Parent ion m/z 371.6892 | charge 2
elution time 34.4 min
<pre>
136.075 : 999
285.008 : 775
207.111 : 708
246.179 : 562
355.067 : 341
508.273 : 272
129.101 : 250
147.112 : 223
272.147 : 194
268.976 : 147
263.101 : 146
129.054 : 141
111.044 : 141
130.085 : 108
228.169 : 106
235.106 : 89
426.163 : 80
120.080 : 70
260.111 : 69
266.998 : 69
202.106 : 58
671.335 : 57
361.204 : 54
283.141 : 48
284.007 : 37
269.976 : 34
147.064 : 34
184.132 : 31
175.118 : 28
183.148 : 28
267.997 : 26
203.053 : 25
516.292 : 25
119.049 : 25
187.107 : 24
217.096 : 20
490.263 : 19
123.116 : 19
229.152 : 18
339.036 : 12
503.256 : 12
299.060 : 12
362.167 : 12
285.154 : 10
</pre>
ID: AYFDVK
Reliability: very high, 99%
Other contenders: nothing close
Modifications: none
Molecular formula: C36H51N7O10
Monoisotopic mass: 741.3697 Da
Mass error: -7.9 ppm
Bond coverage: 5 of 5
Protein's organism: Homo sapiens
Neutral mass: 741.364 Da
Fragment assignments: 120.080 = Imm-F; 129.101 = y1-H2O; 130.085 = y1-NH3; 136.075 = Imm-Y; 147.112 = y1; 207.111 = a2; 217.096 = b2-H2O; 228.169 = y2-H2O; 229.152 = y2-NH3; 235.106 = b2; 246.179 = y2; 263.101 = internal-FD; 361.204 = y3; 362.167 = internal-FDV; 426.163 = internal-YFD; 490.263 = y4-H2O; 508.273 = y4; 671.335 = y5

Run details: This sample is of Homo sapiens origin. Digestion was done with trypsin. The technique used to fragment the peptides was HCD.